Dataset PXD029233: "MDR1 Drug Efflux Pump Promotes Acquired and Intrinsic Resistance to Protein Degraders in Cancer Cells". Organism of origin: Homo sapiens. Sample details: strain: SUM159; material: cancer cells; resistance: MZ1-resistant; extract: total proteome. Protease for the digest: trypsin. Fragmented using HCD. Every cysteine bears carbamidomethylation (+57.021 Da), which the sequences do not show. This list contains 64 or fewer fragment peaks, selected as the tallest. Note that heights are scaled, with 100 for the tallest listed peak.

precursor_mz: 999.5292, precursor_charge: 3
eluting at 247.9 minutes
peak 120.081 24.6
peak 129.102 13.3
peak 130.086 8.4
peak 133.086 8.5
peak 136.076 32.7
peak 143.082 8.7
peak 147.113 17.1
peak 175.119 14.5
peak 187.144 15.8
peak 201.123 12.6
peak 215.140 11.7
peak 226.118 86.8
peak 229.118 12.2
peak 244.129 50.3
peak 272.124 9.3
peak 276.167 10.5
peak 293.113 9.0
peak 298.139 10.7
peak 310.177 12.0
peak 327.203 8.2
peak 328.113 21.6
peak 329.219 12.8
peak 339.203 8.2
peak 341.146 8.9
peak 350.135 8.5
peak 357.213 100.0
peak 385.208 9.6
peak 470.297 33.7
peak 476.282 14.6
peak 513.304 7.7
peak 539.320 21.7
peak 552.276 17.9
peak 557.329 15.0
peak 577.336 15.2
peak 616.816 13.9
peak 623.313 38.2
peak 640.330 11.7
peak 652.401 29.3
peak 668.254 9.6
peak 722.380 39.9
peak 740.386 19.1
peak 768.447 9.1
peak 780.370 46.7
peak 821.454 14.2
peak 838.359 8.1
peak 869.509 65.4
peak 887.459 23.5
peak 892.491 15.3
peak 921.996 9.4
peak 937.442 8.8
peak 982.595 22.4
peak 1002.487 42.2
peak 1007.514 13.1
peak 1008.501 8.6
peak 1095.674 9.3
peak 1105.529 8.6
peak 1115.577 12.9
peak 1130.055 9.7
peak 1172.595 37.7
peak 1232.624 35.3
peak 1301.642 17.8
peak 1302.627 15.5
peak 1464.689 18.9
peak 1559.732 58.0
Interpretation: [Carbamyl]-TVLLSLQALLAAAEPDDPQDAVVANQYK (0.90)
Chemical formula: C132H214N34O45
Calculated monoisotopic mass: 2995.5502 Da
Error: +5.2 ppm
Share of listed intensity explained: 69%
Cleavages seen: 17 of 27
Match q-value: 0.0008
From protein: Ubiquitin-conjugating enzyme E2 K (UBE2K, P61086)
Position in protein: 108-135
Protein's organism: Homo sapiens
Matched peaks:
- y1+, 147.113
- y2+, 310.177
- y4+, 552.276
- y5+, 623.313
- y6+, 722.380
- y7+, 821.454
- y8+, 892.491
- y9+, 1007.514
- y11+, 1232.624
- y11++, 616.816
- y14+, 1559.732
- y14++, 780.370
- b2+, 244.129
- b3+, 357.213
- b4+, 470.297
- b5+, 557.329
- b8+, 869.509
- b9+, 982.595
- b10+, 1095.674
- y1-H2O+, 129.102
- y1-NH3+, 130.086
- b2-H2O+, 226.118
- b3-H2O+, 339.203
- b5-H2O+, 539.320
- b6-H2O+, 652.401
- a3+, 329.219
- internal AA, 143.082
- internal LS, 201.123
- internal AAE, 272.124
- internal AEP, 298.139
- internal LAAA, 327.203
- internal PDD, 328.113
- internal DPQ, 341.146
- internal DAVV, 385.208
- internal PDDPQD, 668.254
- imm(Y), 136.076